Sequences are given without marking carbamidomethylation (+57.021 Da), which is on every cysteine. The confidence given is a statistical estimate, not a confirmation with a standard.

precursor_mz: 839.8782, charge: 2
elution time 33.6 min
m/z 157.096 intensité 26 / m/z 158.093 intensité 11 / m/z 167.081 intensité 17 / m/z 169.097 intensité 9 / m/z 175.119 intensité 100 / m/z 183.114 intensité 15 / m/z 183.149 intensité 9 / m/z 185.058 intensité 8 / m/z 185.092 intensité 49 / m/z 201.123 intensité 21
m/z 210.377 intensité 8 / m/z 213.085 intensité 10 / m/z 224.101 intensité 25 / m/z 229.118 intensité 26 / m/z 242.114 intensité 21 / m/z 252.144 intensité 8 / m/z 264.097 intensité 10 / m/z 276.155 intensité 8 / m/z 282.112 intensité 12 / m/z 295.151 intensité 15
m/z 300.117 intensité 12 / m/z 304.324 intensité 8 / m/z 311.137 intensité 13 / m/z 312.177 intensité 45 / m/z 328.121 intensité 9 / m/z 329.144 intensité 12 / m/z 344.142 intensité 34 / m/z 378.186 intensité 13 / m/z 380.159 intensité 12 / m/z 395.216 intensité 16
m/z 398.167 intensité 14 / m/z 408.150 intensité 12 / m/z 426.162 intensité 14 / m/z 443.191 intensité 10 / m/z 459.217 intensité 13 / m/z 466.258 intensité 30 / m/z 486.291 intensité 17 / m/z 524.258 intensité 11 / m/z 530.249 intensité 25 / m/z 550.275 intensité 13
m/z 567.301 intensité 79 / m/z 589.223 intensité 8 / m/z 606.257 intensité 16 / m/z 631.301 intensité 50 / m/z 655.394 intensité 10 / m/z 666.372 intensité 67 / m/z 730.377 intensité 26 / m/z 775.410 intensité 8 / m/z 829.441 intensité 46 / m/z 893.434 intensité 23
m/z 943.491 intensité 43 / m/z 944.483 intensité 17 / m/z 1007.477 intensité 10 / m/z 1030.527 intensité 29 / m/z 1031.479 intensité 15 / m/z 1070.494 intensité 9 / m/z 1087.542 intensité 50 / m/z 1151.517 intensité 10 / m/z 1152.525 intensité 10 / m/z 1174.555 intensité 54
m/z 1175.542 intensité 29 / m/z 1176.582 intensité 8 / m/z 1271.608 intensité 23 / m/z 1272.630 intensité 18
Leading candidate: LDDPSGSNYVTAM(ox)HR
Conf.: secure
Modifications: oxidation on M13
Elemental formula: C69H107N21O26S
Error: +0.1 ppm
Matched intensity: 54%
Bonds covered: 11 of 14
Source protein: 17-beta-hydroxysteroid dehydrogenase type 1 (HSD17B1, P14061)
Taxon: Homo sapiens
Observed mass: 1677.742 Da
Fragment ions: y1-NH3 158.09 | y1 175.12 | a2 201.12 | internal-PSG-H2O 224.10 | b2 229.12 | internal-PSG 242.11 | y2-NH3 295.15 | internal-DPS 300.12 | y2 312.18 | internal-PSGS 329.14 | b3 344.14 | y3-CH4SO 395.22 | internal-PSGSN 443.19 | y3 459.22 | y4 530.25 | y5-CH4SO 567.30 | internal-PSGSNY 606.26 | y5 631.30 | y6-CH4SO 666.37 | y6 730.38 | y7 893.43 | y8 1007.48 | y10 1151.52 | y10 isotope 1152.53 | y11-CH4SO 1174.56 | y12-CH4SO 1271.61

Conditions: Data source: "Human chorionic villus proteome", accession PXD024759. The sample under study is from Homo sapiens. Conditions of this sample: material: chorionic villus. Protease for the digest: trypsin. What were the spectra measured on? Q Exactive.